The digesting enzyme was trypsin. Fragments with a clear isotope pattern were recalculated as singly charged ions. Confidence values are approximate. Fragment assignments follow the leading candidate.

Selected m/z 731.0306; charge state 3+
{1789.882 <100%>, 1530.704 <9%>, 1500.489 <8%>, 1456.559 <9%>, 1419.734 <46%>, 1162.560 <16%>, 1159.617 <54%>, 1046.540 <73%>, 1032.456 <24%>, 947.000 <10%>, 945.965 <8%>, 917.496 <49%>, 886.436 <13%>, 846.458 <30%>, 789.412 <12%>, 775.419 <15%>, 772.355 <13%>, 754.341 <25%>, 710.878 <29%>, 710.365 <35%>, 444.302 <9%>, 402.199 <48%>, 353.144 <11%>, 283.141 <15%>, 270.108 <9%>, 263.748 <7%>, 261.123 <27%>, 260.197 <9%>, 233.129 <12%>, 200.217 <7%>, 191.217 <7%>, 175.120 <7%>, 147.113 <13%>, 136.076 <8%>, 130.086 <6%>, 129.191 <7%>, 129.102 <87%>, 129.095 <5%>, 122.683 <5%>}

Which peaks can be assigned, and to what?
ion	m/z
y1	147.113
y2	260.197
y6	775.419
y7	846.458
y8	917.496
y9	1046.540
y10	1159.617
y12	1419.734
y12^2+	710.365
y14^2+	789.412
y16	1789.882
y17^2+	945.965
b4	402.199
b8	772.355
b10	1032.456
y1-H2O	129.102
y1-NH3	130.086
y16-H2O^2+	886.436
b3-H2O	283.141
b8-H2O	754.341
internal PY-CO	233.129
internal PY	261.123
internal PDG	270.108
immonium Y	136.076

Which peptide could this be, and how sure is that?
N[+0.9840]GKTPDGTPYLEAAEKEEIK
Match probability: 0.98

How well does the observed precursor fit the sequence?
Calc. m/z 731.0303, error +0.3 ppm.

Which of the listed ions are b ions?
b4, b8 and b10.

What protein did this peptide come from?
LOW QUALITY PROTEIN: myotrophin-like (LOC113492329, A0A7E5VBE2, Trichoplusia ni), residues 93 to 112.

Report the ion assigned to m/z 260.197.
The ion observed at m/z 260.197 is y2. It represents the last 2 residues (IK), charge 1+.